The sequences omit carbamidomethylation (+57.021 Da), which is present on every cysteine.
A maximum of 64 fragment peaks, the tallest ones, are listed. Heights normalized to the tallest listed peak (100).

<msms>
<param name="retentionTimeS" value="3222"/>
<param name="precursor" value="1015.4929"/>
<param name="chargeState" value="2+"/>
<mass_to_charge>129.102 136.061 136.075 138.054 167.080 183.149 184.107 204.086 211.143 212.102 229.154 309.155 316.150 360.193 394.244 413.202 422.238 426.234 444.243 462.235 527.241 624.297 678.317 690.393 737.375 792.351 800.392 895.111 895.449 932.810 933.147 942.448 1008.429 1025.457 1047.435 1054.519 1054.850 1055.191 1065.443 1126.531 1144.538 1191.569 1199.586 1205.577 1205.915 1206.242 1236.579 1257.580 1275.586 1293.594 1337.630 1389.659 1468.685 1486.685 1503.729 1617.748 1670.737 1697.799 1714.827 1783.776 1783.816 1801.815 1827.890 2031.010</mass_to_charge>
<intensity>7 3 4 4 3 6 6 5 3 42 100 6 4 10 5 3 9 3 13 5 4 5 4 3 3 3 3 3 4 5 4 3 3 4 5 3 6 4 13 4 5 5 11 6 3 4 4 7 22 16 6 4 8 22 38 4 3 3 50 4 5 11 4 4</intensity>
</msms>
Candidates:
* SDIPNPIGSENSEKTTMPL - 0.99
Modifications: none
Molecular formula: C85H140N22O33S
Error: +1.9 ppm
Explained intensity: 68%
Backbone bonds with an ion: 10 of 18
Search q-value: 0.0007
From protein: Alpha-S1-casein (CSN1S1, P02662)
Measured neutral mass: 2028.971 Da
Stretches of unproven order: S1-D2, S9-K14, P18-L19
Fragment ions:
ion	m/z
PN-CO internal	184.107
y2-H2O	211.143
PN internal	212.102
y2	229.154
PNP internal	309.155
b3	316.150
y3	360.193
b4	413.202
IPNP internal	422.238
KTTM internal	462.235
b5	527.241
b6	624.297
b7	737.375
y15-H2O(2+)	800.392
y11	1236.579
y12-H2O	1275.586
y12	1293.594
y13-NH3	1389.659
b14	1468.685
y14-NH3	1486.685
y14	1503.729
y16-NH3	1697.799
y16	1714.827
b17-H2O	1783.816
b17	1801.815
y17	1827.890

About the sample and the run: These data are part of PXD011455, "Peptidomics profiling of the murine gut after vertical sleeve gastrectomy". The sample was obtained from Mus musculus. The study asks whether raised plasma GLP-1 and PYY after bariatric surgery come from changes in gut hormone production. Peptides were profiled in stomach, intestinal regions and pancreas of mice after vertical sleeve gastrectomy or sham surgery. Sample conditions: extract: 80% acetonitrile supernatant, HLB solid phase extraction, reduced and alkylated peptides. Protease: none. Instrument used: Q Exactive.